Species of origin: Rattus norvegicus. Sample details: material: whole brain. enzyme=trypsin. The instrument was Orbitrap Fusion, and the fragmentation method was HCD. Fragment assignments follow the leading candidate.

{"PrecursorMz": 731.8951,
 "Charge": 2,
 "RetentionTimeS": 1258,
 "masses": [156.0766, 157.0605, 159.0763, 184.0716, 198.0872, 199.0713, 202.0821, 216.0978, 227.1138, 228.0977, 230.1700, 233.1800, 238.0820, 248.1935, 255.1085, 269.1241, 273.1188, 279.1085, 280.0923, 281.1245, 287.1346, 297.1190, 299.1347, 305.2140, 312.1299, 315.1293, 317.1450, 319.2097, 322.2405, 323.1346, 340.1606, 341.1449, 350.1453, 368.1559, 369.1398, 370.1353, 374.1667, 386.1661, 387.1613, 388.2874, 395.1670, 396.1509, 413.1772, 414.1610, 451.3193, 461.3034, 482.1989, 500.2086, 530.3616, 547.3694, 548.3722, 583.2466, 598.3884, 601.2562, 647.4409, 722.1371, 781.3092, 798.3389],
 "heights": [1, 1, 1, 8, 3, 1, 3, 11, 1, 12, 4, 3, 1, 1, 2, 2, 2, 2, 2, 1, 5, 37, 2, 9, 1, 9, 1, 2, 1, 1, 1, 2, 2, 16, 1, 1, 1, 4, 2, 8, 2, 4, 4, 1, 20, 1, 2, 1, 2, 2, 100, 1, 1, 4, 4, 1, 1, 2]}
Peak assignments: 451.3193 (y1 +K(+304.21)), 548.3722 (y2 +P), 647.4409 (y3 +V), 228.0977 (b2 +(+42.01)-AN), 315.1293 (b3 +S), 386.1661 (b4 +A), 500.2086 (b5 +N), 601.2562 (b6 +T), 530.3616 (y2-H2O), 297.1190 (b3-H2O), 368.1559 (b4-H2O), 369.1398 (b4-NH3), 482.1989 (b5-H2O), 583.2466 (b6-H2O), 798.3389 (b8-H2O), 287.1346 (a3), 159.0763 (internal SA), 184.0716 (internal NS-H2O), 198.0872 (internal NT-H2O), 202.0821 (internal NS), 216.0978 (internal NT), 255.1085 (internal NSA-H2O), 273.1188 (internal NSA), 299.1347 (internal TNT-H2O), 317.1450 (internal TNT), 374.1667 (internal SANT), 387.1613 (internal NSAN), 305.2140 (tag ion)
Possible sequences:
1. (+42.01)-ANSANTNTVPK(+304.21) [0.99]
Modifications: acetylation on the N-terminus and a TMTpro tag on K11
Formula: C55[13C]7H104N16[15N]2O22
Calculated mass: 1461.7748 Da
Bonds covered: 8 of 10
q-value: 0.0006
Source protein: Transcription initiation factor IIA subunit 1 (Gtf2a1, O08949)
Order not shown by the fragments: A1-N2, N7-T8